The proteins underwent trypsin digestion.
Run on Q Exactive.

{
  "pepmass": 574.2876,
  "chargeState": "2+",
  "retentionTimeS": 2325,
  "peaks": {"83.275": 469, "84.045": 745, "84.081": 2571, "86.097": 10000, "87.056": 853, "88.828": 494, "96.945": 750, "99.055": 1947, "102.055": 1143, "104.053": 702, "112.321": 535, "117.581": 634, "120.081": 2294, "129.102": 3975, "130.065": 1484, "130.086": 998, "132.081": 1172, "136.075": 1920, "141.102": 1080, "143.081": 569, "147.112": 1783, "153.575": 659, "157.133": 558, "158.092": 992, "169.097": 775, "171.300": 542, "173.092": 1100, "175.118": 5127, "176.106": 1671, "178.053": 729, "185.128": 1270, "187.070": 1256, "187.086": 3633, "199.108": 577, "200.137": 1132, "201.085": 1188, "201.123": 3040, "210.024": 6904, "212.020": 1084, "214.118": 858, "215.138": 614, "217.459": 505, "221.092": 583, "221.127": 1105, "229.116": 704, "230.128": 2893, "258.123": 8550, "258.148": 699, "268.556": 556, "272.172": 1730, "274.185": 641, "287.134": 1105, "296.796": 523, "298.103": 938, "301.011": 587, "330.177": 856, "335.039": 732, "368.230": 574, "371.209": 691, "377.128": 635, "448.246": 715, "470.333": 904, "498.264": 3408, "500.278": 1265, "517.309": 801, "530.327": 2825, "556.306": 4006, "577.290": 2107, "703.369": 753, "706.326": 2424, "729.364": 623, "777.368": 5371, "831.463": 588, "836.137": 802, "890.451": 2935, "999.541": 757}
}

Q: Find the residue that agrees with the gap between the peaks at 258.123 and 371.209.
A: Taking the difference yields 113.086, in agreement with leucine or isoleucine (L/I), residue mass 113.084.

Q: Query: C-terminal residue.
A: R, that is, arginine.

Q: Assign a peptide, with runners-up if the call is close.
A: AWIAEETATR (almost certain)

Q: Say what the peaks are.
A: 84.045 imm E-H2O; 86.097 imm L/I; 102.055 imm E; 158.092 y1-NH3; 175.118 y1; 230.128 a2; 258.123 b2; 330.177 y3-NH3; 371.209 b3; 448.246 y4; 577.290 y5; 706.326 y6; 777.368 y7; 890.451 y8